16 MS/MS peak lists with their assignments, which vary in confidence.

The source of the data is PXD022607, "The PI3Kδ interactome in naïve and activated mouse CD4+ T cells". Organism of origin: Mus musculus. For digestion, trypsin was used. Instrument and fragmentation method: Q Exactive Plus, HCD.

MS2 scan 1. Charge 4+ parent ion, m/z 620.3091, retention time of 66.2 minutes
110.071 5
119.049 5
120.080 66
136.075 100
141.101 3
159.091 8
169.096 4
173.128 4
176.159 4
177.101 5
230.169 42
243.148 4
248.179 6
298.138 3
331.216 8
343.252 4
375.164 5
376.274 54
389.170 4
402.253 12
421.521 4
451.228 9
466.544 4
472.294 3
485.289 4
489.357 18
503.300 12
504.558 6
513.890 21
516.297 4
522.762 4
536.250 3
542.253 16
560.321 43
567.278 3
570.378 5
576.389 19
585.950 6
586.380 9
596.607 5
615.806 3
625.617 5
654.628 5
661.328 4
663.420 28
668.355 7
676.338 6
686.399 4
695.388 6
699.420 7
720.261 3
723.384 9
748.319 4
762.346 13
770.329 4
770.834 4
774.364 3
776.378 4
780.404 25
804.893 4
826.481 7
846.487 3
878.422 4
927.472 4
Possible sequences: {"[+229.1629]-TATGYGFAEPYNLYSSLK[+229.1629] + a calcium ion in place of two protons (+37.947 Da) (site open)": "90%"}
Fragment ions: Y immonium at 136.08, F immonium at 120.08, y1 at 376.27, b4 at 560.32, intact tag at 230.17, y4 at 663.42, b6 at 780.40, y3 at 576.39, y2 at 489.36, b2 at 402.25, b3 at 503.30, b5 at 723.38, b1 at 331.22, y5 at 826.48, a5 at 695.39, internal PYN at 375.16, b3-H2O at 485.29, y13++ at 878.42, b7 at 927.47, y11++ at 776.38, p-H2O++++ at 615.81

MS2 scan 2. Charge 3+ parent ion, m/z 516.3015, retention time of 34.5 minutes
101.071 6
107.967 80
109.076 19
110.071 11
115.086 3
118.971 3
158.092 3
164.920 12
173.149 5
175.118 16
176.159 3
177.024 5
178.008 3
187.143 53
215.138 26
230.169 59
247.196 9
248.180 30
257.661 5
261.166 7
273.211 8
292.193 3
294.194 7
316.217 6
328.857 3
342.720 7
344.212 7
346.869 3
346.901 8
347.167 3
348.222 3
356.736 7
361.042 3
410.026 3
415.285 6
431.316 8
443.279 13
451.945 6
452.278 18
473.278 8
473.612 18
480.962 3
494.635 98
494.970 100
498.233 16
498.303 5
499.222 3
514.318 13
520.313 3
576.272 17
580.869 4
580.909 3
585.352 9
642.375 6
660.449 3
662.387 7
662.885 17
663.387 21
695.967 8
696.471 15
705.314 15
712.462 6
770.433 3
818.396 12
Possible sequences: {"[+229.1629]-NVAAGQPM[+15.9949]K[+229.1629]R picked at isotope +1": "85%"}
Fragment ions: p-CH4SO+++ 13C at 494.97, p-CH4SO+++ at 494.64, intact tag at 230.17, y3-NH3 13C at 663.39, y1 at 175.12, b2 at 443.28, b3 at 514.32, b4 at 585.35, b1 at 344.21, y3-NH3 at 662.39, b5 at 642.38, a2 at 415.29, Q immonium at 101.07, a1 at 316.22, y4-CH4SO at 712.46, b6 at 770.43, y1-NH3 at 158.09

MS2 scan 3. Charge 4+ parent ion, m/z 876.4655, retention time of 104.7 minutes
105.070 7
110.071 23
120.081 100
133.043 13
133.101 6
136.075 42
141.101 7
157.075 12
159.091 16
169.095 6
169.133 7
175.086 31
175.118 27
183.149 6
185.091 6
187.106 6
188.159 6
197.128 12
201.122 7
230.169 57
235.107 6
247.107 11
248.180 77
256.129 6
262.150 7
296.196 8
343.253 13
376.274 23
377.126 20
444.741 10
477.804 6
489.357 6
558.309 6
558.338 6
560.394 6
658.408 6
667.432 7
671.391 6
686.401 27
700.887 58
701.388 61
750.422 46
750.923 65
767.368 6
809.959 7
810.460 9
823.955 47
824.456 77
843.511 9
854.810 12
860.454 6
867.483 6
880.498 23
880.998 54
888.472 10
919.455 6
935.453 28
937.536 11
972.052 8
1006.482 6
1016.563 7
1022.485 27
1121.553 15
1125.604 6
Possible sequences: {"[+229.1629]-LRPLSYPQTDVFLIC[+57.0215]FSLVSPASYENVR picked at isotope +2": "90%"}
Fragment ions: F immonium at 120.08, b12++ 13C at 824.46, b11++ 13C at 750.92, b10++ 13C at 701.39, b10++ at 700.89, intact tag at 230.17, b13++ 13C at 881.00, b12++ at 823.96, b11++ at 750.42, Y immonium at 136.08, y8 at 935.45, y9 at 1022.49, y1 at 175.12, b13++ at 880.50, y10 at 1121.55, b1 at 343.25, C(cam) immonium at 133.04, y16-NH3++ at 919.46, y6 at 767.37, internal SPA at 256.13

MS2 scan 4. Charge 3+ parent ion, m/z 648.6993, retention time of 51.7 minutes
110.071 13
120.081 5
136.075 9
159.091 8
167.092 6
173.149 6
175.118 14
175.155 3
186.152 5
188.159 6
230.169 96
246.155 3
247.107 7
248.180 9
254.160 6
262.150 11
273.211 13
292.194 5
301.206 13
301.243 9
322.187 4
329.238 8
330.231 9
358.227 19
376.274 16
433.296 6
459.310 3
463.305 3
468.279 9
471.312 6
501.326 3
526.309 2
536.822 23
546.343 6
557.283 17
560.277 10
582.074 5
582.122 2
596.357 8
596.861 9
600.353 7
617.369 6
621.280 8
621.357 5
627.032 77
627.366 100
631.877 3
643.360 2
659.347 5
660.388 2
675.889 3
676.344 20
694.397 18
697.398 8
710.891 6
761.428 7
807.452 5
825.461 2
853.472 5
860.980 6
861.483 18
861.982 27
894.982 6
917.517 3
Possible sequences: {"[+229.1629]-QLEK[+229.1629]DFNSM[+15.9949]K[+229.1629] picked at isotope +1": "75%"}
Fragment ions: p-CH4SO+++ 13C at 627.37, intact tag at 230.17, p-CH4SO+++ at 627.03, b5++ at 536.82, b1 at 358.23, y1 at 376.27, a1 at 330.23, b3 at 600.35, b2 at 471.31, b8++ at 710.89, y3-CH4SO at 546.34, y5-CH4SO at 807.45, F immonium at 120.08, y2-CH4SO at 459.31, y4-CH4SO at 660.39

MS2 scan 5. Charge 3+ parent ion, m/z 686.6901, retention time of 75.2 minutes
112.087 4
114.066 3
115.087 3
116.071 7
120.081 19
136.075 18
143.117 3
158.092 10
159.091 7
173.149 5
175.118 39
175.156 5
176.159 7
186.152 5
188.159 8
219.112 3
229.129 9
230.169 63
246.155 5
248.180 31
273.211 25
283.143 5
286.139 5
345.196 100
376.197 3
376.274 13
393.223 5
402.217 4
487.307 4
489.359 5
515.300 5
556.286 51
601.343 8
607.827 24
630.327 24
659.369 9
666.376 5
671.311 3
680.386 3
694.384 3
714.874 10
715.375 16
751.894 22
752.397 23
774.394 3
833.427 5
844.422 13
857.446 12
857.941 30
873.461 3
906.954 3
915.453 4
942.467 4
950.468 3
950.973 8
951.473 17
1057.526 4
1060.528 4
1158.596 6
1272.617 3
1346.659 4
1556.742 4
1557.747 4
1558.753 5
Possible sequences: {"[+229.1629]-N[+0.9840]GIDVDK[+229.1629]WDYFAR": "99%"}
Fragment ions: b1 at 345.20, intact tag at 230.17, y4 at 556.29, y1 at 175.12, y7++ at 607.83, b4 at 630.33, b9++ 13C at 752.40, b9++ at 751.89, F immonium at 120.08, Y immonium at 136.08, y9++ 13C at 715.38, b6 at 844.42, y12++ at 857.45, y9++ at 714.87, y1-NH3 at 158.09, internal DK[+229.1629]W at 659.37, y2-NH3 at 229.13, b7++ at 601.34, W immonium at 159.09, y2 at 246.16, y3 at 393.22, internal GID at 286.14, b10++ at 833.43, b3 at 515.30, b2 at 402.22, R-NH3 immonium at 112.09, a3 at 487.31, b11++ at 906.95, y5 at 671.31, y3-NH3 at 376.20, internal FA at 219.11, b8++ at 694.38, internal DK[+229.1629]WD at 774.39

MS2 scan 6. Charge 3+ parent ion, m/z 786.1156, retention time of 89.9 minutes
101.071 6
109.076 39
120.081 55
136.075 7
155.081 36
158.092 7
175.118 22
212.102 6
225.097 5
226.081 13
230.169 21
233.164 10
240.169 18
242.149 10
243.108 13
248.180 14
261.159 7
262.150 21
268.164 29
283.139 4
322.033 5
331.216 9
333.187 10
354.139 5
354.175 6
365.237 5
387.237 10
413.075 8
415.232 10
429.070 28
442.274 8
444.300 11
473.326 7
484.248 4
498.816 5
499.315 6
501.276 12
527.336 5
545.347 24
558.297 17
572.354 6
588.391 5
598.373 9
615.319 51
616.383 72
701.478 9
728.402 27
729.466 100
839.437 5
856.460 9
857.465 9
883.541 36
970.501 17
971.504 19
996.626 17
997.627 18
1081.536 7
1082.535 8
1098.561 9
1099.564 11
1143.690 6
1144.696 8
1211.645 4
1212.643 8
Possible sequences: {"[+229.1629]-TLTALPGLFLQNQLGGPAASR picked at isotope +2": "99%"}
Fragment ions: b5 at 729.47, b4 at 616.38, F immonium at 120.08, y7 at 615.32, b7 at 883.54, internal PG at 155.08, internal LPG at 268.16, y8 at 728.40, b3 at 545.35, y1 at 175.12, y2 at 262.15, intact tag at 230.17, y10 13C at 971.50, b8 13C at 997.63, b8 at 996.63, y6 at 558.30, y10 at 970.50, internal QN at 243.11, y5 at 501.28, y11 13C at 1099.56, b2 at 444.30, y3 at 333.19, internal LF-CO at 233.16, internal PGLF at 415.23, internal LQ at 242.15, y11 at 1098.56, b1 at 331.22, b4-H2O at 598.37, y9 13C at 857.47, y9 at 856.46, b9 13C at 1144.70, y12 13C at 1212.64, y11-NH3 13C at 1082.54, internal LF at 261.16, y11-NH3 at 1081.54, y1-NH3 at 158.09, internal GGP at 212.10, b9 at 1143.69, Q immonium at 101.07, a4 at 588.39, b3-H2O at 527.34, y9-NH3 at 839.44, y5-NH3 at 484.25, internal GGPA at 283.14, y12 at 1211.65

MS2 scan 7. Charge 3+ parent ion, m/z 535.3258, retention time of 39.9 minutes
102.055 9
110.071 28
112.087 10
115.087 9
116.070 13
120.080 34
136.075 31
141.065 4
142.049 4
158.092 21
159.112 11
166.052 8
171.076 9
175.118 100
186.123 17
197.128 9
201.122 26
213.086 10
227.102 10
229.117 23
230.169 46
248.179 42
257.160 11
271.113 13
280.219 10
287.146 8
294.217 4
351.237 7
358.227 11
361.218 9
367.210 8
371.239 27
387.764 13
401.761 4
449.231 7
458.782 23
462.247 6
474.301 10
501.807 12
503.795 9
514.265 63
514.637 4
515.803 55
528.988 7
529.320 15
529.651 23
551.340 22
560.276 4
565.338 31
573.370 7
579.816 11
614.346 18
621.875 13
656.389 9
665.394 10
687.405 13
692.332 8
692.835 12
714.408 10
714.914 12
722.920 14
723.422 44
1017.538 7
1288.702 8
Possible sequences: {"[+229.1629]-K[+229.1629]NTNNVISVR picked at isotope +1": "99%"}
Fragment ions: y1 at 175.12, b5++ at 515.80, intact tag at 230.17, b6++ at 565.34, b4++ at 458.78, p-NH3+++ 13C at 529.65, y1-NH3 at 158.09, p-NH3+++ at 529.32, y6 at 687.41, b7++ at 621.88, y2-NH3 at 257.16, R-NH3 immonium at 112.09, b8++ at 665.39, y4 at 474.30, b8-H2O++ at 656.39, y3 at 361.22, b2++ at 351.24, p-H2O+++ at 528.99, y5 at 573.37, b3++ at 401.76, b1++ at 294.22

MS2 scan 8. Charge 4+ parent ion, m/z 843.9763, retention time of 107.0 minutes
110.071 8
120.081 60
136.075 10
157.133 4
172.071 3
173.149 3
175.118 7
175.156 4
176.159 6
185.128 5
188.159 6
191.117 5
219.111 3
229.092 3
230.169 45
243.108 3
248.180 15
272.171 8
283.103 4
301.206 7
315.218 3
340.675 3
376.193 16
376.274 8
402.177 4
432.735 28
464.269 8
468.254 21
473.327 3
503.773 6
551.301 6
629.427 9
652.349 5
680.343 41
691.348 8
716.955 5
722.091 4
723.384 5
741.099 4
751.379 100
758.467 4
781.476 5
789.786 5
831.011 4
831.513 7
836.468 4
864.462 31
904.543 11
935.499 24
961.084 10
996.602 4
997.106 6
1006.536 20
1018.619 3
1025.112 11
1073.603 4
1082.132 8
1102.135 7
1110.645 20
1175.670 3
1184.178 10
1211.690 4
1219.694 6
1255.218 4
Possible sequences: {"[+229.1629]-AYSEALAAFGNGALFVE[+57.0215]K[+229.1629]FIEK[+229.1629]PR": "65%", "[+229.1629]-AYSEALAAFGNGALFVEK[+229.1629]FIE[+57.0215]K[+229.1629]PR": "5%"}
Fragment ions, assuming the first: b5 at 751.38, F immonium at 120.08, intact tag at 230.17, b4 at 680.34, b6 at 864.46, b7 at 935.50, y15++ at 1110.65, b8 at 1006.54, y10++ at 904.54, y13++ at 1025.11, Y immonium at 136.08, y16++ at 1184.18, y11++ at 961.08, y3 at 629.43, y2 at 272.17, y14++ at 1082.13, b2 at 464.27, y15-NH3++ at 1102.14, y9++ 13C at 831.51, b1 at 301.21, y1 at 175.12, y17++ at 1219.69, b3 at 551.30, y12++ 13C at 997.11, y16+++ at 789.79, y8++ at 781.48, internal AF-CO at 191.12, internal AL at 185.13, a5 at 723.38, a4 at 652.35, y12++ at 996.60, internal AL-CO at 157.13, y4 at 758.47, y18++ at 1255.22, y9++ at 831.01, a6 at 836.47, internal NGA at 243.11, internal GNG at 229.09, y6 at 1018.62, internal GN at 172.07, y16-NH3++ at 1175.67, internal AF at 219.11, y3++ at 315.22

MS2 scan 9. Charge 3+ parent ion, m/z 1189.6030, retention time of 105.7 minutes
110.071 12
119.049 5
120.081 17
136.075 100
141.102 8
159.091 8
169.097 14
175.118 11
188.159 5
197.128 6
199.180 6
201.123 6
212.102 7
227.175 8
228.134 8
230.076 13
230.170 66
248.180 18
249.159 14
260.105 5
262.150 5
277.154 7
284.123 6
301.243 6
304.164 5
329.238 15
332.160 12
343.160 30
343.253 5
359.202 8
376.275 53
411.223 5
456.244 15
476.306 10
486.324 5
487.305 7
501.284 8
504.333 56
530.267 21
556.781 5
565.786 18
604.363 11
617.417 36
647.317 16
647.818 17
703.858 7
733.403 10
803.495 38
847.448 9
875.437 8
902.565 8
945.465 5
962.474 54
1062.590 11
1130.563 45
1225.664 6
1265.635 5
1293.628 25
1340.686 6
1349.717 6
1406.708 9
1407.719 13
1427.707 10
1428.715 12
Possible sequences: {"[+229.1629]-VFQENDPAYILN[+0.9840]DLYISDYC[+57.0215]VWIQK[+229.1629] picked at isotope +1": "45%", "[+229.1629]-VFQENDPAYILNDLYISDYC[+57.0215]VWIQK[+229.1629] picked at isotope +2": "45%"}
Fragment ions, assuming the first: Y immonium at 136.08, intact tag at 230.17, y2 at 504.33, b6 at 962.47, y1 at 376.28, b8 at 1130.56, y4 at 803.50, y3 at 617.42, b9 at 1293.63, F immonium at 120.08, b1 at 329.24, internal PA at 169.10, internal YI-CO at 249.16, b10 13C at 1407.72, internal ND at 230.08, y9 13C at 1428.72, internal PAY at 332.16, b3 at 604.36, y6 at 1062.59, b2 at 476.31, y9 at 1427.71, b4 at 733.40, b5 at 847.45, b10 at 1406.71, y5 at 902.57, internal PA-CO at 141.10, W immonium at 159.09, internal IL at 227.18, internal YI at 277.15, y2-NH3 at 487.31, y7 at 1225.66, internal IS at 201.12, a1 at 301.24, internal IL-CO at 199.18, y8 at 1340.69, internal DPA at 284.12, a9 at 1265.64, internal C[+57.0215]V at 260.11, y2-H2O at 486.32

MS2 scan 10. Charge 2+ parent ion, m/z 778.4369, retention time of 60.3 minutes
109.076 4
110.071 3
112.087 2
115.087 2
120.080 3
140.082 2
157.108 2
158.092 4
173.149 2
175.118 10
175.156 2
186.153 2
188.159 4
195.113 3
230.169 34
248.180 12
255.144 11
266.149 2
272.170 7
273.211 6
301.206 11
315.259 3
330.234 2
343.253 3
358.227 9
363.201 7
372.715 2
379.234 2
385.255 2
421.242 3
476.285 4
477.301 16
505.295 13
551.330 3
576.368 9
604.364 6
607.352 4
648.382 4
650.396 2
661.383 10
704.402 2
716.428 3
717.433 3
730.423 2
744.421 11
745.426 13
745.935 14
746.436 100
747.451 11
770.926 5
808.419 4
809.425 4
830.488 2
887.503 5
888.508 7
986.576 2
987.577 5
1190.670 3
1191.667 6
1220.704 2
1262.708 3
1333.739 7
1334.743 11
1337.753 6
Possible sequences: {"[+229.1629]-AGFVGM[+15.9949]PPPALPR picked at isotope +1": "99%"}
Fragment ions: p-CH4SO++ 13C at 746.44, intact tag at 230.17, a3 at 477.30, p-CH4SO++ at 745.94, b3 at 505.30, b6-CH4SO 13C at 745.43, b6-CH4SO at 744.42, y7 at 747.45, b1 at 301.21, y2-NH3 at 255.14, b5 at 661.38, y1 at 175.12, a4 at 576.37, b2 at 358.23, y2 at 272.17, internal PPPA at 363.20, y9-CH4SO 13C at 888.51, a1 at 273.21, b4 at 604.36, y12-CH4SO 13C at 1191.67, y9-CH4SO at 887.50, y10-CH4SO 13C at 987.58, b6 13C at 809.43, internal PPPAL at 476.29, y1-NH3 at 158.09, b6 at 808.42, F immonium at 120.08, y12-CH4SO at 1190.67, y7-NH3 at 730.42, R-NH3 immonium at 112.09, a2 at 330.23, y8-CH4SO at 830.49, internal PPAL at 379.23, y6 at 650.40, y10-CH4SO at 986.58, internal PPA at 266.15, y1-H2O at 157.11, y3 at 385.26

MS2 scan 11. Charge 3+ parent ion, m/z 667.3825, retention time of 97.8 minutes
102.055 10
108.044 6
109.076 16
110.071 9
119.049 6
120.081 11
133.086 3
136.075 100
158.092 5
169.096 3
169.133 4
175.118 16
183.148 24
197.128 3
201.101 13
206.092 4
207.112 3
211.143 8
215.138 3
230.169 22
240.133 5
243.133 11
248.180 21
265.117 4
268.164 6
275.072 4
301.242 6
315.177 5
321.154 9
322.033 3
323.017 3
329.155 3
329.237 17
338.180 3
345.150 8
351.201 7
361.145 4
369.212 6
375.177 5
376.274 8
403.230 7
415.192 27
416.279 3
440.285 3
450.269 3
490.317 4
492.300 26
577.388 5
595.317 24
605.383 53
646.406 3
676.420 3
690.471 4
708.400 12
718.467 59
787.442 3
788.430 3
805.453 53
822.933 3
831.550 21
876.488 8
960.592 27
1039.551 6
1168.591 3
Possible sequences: {"[+229.1629]-VYLILEYAPLGTVYR picked at isotope +1": "99%"}
Fragment ions: Y immonium at 136.08, b4 at 718.47, b3 at 605.38, y7 at 805.45, b6 at 960.59, b2 at 492.30, internal PL-CO at 183.15, y5 at 595.32, intact tag at 230.17, b5 at 831.55, b1 at 329.24, y1 at 175.12, y6 at 708.40, internal LE at 243.13, E immonium at 102.06, y2-NH3 at 321.15, y8 at 876.49, internal PL at 211.14, y7++ at 403.23, internal PLG at 268.16, y9 at 1039.55, a1 at 301.24, internal PLGT at 369.21, y1-NH3 at 158.09, a3 at 577.39, a4 at 690.47, y7-NH3 at 788.43, y2 at 338.18, internal AP at 169.10, y7-H2O at 787.44, internal LE-CO at 215.14, y10 at 1168.59

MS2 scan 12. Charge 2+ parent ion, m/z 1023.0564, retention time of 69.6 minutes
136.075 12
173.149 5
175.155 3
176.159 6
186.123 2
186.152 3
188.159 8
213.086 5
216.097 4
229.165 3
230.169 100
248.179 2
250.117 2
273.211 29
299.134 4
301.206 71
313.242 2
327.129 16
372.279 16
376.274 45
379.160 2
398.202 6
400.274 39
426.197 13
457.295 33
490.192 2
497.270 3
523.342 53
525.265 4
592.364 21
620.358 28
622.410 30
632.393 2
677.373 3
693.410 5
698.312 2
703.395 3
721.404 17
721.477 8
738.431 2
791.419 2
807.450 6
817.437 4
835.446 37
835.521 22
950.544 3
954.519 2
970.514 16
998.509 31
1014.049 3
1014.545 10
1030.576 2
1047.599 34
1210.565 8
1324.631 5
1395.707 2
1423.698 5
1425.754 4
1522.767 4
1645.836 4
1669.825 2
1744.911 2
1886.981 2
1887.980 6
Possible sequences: {"[+229.1629]-AVGYTNYPDNVVFK[+229.1629]": "99%"}
Fragment ions: intact tag at 230.17, b1 at 301.21, y2 at 523.34, y1 at 376.27, b2 at 400.27, b6 at 835.45, y7 at 1047.60, b3 at 457.30, b7 at 998.51, y3 at 622.41, a1 at 273.21, b4 at 620.36, y5 at 835.52, a4 at 592.36, b5 at 721.40, a2 at 372.28, a7 at 970.51, internal PDN at 327.13, internal PDNV at 426.20, Y immonium at 136.08, p-NH3++ at 1014.55, y4 at 721.48, a6 at 807.45, internal PD at 213.09, a5 at 693.41, b10 at 1324.63, b11 at 1423.70, y10 at 1425.75, internal PDNVV at 525.27, y12 at 1645.84, b12 at 1522.77, b6-H2O at 817.44, internal TN at 216.10, p-H2O++ at 1014.05, y6 at 950.54, b5-H2O at 703.40, internal YTN at 379.16, b13 at 1669.83, a11 at 1395.71, y13 at 1744.91, y7-NH3 at 1030.58, internal NYPD at 490.19

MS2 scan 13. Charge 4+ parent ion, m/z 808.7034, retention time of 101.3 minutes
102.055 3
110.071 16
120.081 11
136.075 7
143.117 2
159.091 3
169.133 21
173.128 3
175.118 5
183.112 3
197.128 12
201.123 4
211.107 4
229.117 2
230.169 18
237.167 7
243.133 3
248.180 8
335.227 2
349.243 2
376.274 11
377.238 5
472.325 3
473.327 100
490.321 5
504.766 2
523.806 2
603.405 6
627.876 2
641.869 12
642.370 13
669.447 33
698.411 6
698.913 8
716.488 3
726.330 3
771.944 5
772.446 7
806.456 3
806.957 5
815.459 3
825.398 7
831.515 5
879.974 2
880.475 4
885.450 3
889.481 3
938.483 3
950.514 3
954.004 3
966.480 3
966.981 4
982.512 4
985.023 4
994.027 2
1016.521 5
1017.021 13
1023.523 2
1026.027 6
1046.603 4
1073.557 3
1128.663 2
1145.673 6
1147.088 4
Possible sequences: {"[+229.1629]-FILLDNTVHLFSM[+15.9949]EGSIEVGIPVPK[+229.1629] picked at isotope +2": "99%"}
Fragment ions: y2 at 473.33, y4 at 669.45, internal PV-CO at 169.13, intact tag at 230.17, H immonium at 110.07, b16-NH3++ at 1017.02, b9++ 13C at 642.37, b9++ at 641.87, internal PV at 197.13, F immonium at 120.08, y1 at 376.27, b10++ 13C at 698.91, b11++ 13C at 772.45, y2++ at 237.17, b3 at 603.41, b8 at 1145.67, b10++ at 698.41, b1 at 377.24, b11++ at 771.94, b12-H2O++ 13C at 806.96, b5 at 831.52, b2 at 490.32, b16-H2O++ at 1016.52, b13-H2O++ 13C at 880.48, b7 at 1046.60, internal TV at 201.12, E immonium at 102.06, b4 at 716.49, internal TV-H2O at 183.11, internal IE at 243.13, b12-H2O++ at 806.46, b12++ at 815.46, internal TV-CO at 173.13, b17-NH3++ at 1073.56, b13-H2O++ at 879.97, y4++ at 335.23, internal LD at 229.12, a1 at 349.24

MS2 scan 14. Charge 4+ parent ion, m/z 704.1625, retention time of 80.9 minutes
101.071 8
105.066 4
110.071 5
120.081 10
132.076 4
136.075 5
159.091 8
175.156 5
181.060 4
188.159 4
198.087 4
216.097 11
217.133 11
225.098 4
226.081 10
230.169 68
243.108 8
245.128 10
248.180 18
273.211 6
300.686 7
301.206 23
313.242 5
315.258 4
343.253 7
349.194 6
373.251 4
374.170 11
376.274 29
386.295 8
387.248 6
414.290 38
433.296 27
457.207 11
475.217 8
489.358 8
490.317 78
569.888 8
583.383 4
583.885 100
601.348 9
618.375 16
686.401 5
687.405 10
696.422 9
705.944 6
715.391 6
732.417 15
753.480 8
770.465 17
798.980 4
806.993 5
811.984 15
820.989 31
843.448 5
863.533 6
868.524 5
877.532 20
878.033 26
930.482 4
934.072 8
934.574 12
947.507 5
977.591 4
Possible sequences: {"[+229.1629]-ALPGQLK[+229.1629]PFETLLSQNQGGK[+229.1629]": "75%"}
Fragment ions: b7++ at 583.89, y3 at 490.32, intact tag at 230.17, b2 at 414.29, b11++ at 820.99, y1 at 376.27, y2 at 433.30, b12++ 13C at 878.03, b1 at 301.21, b12++ at 877.53, b10++ at 770.47, y4 at 618.38, y5 at 732.42, b11-H2O++ at 811.98, b13++ 13C at 934.57, internal PFE at 374.17, internal SQ at 216.10, internal PF-CO at 217.13, internal PF at 245.13, F immonium at 120.08, b5 at 696.42, y4-NH3 at 601.35, internal QN at 243.11, internal PFET at 475.22, b13++ at 934.07, internal PGQLK[+229.1629] at 753.48, Q immonium at 101.07, a2 at 386.30, a1 at 273.21, y5-NH3 at 715.39, b9++ at 705.94, y6-NH3 at 843.45, y7 at 947.51, b12-H2O++ at 868.52, y7-NH3 at 930.48, b14++ at 977.59, internal SQ-H2O at 198.09

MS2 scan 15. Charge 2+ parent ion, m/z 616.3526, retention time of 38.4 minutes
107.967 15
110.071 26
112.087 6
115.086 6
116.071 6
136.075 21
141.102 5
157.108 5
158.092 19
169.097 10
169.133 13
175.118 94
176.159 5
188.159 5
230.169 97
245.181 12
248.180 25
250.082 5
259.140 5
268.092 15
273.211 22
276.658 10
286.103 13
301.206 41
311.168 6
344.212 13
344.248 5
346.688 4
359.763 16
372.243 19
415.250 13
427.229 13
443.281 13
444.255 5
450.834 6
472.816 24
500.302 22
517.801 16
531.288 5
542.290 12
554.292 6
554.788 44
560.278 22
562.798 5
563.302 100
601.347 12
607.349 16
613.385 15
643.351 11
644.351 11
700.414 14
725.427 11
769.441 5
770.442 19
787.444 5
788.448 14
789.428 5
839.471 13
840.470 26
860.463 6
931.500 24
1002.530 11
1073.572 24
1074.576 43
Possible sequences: {"[+229.1629]-AAAGISSPATR picked at isotope +1": "99%"}
Fragment ions: intact tag at 230.17, y1 at 175.12, b1 at 301.21, b4 at 500.30, a1 at 273.21, b2 at 372.24, b7-H2O 13C at 770.44, y1-NH3 at 158.09, b5 at 613.39, b7 13C at 788.45, b6 at 700.41, b3 at 443.28, y4-NH3 at 427.23, R-NH3 immonium at 112.09, y1-H2O at 157.11, y2-NH3 at 259.14, b7-H2O at 769.44, y4 at 444.26, y5 at 531.29, b7 at 787.44, a2 at 344.25

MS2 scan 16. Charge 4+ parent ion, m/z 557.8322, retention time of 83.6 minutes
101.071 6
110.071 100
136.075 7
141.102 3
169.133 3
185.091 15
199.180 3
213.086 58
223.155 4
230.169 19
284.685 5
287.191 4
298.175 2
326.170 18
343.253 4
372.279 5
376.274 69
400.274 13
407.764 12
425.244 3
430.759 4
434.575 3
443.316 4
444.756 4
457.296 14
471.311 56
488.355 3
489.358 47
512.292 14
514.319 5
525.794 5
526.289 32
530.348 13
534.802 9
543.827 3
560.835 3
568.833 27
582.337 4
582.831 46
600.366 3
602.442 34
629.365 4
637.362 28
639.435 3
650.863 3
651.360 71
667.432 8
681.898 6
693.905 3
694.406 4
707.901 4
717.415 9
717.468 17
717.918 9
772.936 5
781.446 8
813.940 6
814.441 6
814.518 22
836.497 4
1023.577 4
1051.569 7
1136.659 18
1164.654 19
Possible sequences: no peptide assigned